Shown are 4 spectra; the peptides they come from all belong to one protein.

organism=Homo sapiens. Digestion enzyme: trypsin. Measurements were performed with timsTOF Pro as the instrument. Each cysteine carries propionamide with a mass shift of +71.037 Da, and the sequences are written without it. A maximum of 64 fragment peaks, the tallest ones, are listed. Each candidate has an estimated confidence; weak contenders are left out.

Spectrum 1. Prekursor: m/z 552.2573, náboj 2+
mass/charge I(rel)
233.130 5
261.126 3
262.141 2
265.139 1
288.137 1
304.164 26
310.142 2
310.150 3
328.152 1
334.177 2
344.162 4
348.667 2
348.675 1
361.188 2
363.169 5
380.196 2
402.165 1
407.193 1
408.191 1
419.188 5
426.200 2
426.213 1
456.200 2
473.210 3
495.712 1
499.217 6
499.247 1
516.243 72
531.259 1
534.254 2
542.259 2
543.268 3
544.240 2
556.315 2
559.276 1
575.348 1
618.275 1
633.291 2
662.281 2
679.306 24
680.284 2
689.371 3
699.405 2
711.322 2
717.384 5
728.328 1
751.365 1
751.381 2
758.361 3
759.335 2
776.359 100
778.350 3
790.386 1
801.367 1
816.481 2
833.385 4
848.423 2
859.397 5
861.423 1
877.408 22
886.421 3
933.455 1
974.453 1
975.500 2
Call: EPTPYPDER (confidence 99%)
What each peak is: int(PY-CO) = 233.130 | int(PY) = 261.126 | y(2)+ = 304.164 | b(3)-H2O+ = 310.142 | b(3)+ = 328.152 | y(3)-NH3+ = 402.165 | b(4)-H2O+ = 407.193 | y(3)+ = 419.188 | y(4)-NH3+ = 499.217 | y(4)+ = 516.243 | y(5)-NH3+ = 662.281 | y(5)+ = 679.306 | y(6)-NH3+ = 759.335 | y(6)+ = 776.359 | y(7)-H2O+ = 859.397 | y(7)+ = 877.408 | y(8)+ = 974.453

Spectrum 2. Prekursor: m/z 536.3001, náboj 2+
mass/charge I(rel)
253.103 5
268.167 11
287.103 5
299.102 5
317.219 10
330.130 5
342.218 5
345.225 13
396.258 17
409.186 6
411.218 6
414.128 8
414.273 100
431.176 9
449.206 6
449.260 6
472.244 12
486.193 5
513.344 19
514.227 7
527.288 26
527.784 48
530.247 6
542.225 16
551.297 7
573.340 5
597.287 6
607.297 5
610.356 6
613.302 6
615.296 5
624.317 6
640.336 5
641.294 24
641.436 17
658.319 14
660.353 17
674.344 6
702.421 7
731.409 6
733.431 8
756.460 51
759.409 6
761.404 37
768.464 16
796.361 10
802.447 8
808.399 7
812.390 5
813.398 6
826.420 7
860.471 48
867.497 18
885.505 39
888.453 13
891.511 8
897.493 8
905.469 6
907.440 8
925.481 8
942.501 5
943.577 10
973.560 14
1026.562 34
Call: WEDKVPGLK (confidence 99%)
What each peak is: int(PGL) = 268.167 | y(3)+ = 317.219 | y(4)-H2O+ = 396.258 | y(4)+ = 414.273 | int(EDKV) = 472.244 | y(5)+ = 513.344 | p-H2O++ = 527.288 | p-NH3++ = 527.784 | b(4)-NH3+ = 542.225 | b(5)-NH3+ = 641.294 | y(6)+ = 641.436 | b(5)+ = 658.319 | y(7)+ = 756.460 | b(7)+ = 812.390 | y(8)-H2O+ = 867.497 | y(8)+ = 885.505 | b(8)+ = 925.481

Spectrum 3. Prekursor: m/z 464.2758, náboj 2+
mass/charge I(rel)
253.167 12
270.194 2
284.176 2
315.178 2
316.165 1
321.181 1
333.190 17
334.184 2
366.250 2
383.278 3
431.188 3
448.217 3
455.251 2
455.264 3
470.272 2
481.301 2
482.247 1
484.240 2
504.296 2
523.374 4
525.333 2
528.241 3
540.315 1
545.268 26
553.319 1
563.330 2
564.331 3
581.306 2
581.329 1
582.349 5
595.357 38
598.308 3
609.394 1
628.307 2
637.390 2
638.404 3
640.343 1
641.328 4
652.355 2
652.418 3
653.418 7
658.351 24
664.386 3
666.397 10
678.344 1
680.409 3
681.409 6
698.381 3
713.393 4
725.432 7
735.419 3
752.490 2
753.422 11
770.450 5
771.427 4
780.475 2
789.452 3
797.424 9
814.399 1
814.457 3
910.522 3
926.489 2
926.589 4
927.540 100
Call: LRLPDASR (confidence 99%)
What each peak is: b(2)-NH3+ = 253.167 | b(2)+ = 270.194 | y(3)-H2O+ = 315.178 | y(3)-NH3+ = 316.165 | y(3)+ = 333.190 | b(3)-NH3+ = 366.250 | b(3)+ = 383.278 | y(4)-NH3+ = 431.188 | y(4)+ = 448.217 | p-H2O++ = 455.264 | y(5)-NH3+ = 528.241 | y(5)+ = 545.268 | b(5)+ = 595.357 | a(6)+ = 638.404 | y(6)-H2O+ = 640.343 | y(6)-NH3+ = 641.328 | y(6)+ = 658.351 | b(6)+ = 666.397 | a(7)+ = 725.432 | b(7)-H2O+ = 735.419 | b(7)+ = 753.422 | y(7)-NH3+ = 797.424 | y(7)+ = 814.457 | p+ = 927.540

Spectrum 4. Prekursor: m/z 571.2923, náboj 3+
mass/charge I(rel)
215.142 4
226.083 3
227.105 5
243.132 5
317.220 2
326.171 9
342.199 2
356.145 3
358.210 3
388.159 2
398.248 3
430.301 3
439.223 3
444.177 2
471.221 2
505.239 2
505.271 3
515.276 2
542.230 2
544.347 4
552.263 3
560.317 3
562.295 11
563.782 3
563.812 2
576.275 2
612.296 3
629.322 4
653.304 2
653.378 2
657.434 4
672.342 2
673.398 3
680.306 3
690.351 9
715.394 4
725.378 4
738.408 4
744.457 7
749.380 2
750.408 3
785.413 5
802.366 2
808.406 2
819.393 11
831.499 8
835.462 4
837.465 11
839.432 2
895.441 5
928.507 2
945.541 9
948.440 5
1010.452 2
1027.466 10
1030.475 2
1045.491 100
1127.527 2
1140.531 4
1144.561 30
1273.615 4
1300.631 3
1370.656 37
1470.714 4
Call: ELVPEVPEEQGSKDR (confidence 99%)
What each peak is: a(2)+ = 215.142 | int(PE) = 227.105 | b(2)+ = 243.132 | int(VPE) = 326.171 | b(3)+ = 342.199 | int(PEE) = 356.145 | y(4)+ = 505.271 | int(PEVPE) = 552.263 | y(5)+ = 562.295 | y(10)-H2O++ = 563.782 | y(6)-H2O+ = 672.342 | y(6)+ = 690.351 | y(7)-NH3+ = 802.366 | y(7)+ = 819.393 | y(8)+ = 948.440 | y(9)-H2O+ = 1027.466 | y(9)+ = 1045.491 | y(10)-NH3+ = 1127.527 | y(10)+ = 1144.561 | y(11)+ = 1273.615 | y(12)+ = 1370.656

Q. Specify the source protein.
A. Microtubule-associated protein 1A (MAP1A, P78559).